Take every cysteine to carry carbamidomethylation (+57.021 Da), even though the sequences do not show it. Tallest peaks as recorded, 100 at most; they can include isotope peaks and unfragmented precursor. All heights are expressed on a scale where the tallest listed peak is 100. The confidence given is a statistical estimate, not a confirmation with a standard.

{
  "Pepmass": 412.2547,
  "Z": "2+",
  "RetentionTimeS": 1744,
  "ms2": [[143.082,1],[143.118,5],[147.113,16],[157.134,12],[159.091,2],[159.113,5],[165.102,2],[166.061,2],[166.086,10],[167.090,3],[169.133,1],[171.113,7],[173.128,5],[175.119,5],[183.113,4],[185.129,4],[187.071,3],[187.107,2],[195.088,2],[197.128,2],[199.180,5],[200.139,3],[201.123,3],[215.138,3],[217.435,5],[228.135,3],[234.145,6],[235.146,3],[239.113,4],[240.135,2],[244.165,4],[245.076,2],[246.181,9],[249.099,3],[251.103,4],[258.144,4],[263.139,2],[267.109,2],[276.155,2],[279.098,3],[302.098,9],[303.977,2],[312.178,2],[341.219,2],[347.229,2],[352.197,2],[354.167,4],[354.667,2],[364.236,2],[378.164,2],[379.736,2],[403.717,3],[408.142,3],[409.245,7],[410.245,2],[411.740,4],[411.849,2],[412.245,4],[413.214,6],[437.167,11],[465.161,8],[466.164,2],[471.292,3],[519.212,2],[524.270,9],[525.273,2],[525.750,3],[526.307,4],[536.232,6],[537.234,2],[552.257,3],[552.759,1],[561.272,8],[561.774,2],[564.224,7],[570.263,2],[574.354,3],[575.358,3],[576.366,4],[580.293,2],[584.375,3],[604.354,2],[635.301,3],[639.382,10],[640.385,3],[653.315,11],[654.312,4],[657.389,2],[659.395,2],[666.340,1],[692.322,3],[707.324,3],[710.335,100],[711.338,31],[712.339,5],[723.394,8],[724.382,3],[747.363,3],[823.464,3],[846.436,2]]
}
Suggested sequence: ALLIHEK [0.90]
Elemental formula: C38H66N10O10
Calculated monoisotopic mass: 822.4963 Da
Mass error: -1.8 ppm
Bond coverage: 3 of 6
Neutral mass: 822.495 Da
Ions assigned: 147.113 y1; 157.134 a2; 639.382 y5; 258.144 y2-H2O; 185.129 b2; 640.385 y5 isotope; 276.155 y2
Another precursor seems to contribute: IGEDYVK (2+, m/z 412.21): 171.113 b2; 246.181 y2; 409.245 y3; 524.270 y4; 653.315 y5; 710.335 y6

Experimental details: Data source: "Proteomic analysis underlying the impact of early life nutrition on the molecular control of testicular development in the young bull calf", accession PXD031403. The specimen is from Bos taurus. Experimental condition: material: testes parenchyma. For digestion, trypsin was used. Instrument and fragmentation method: Q Exactive, HCD.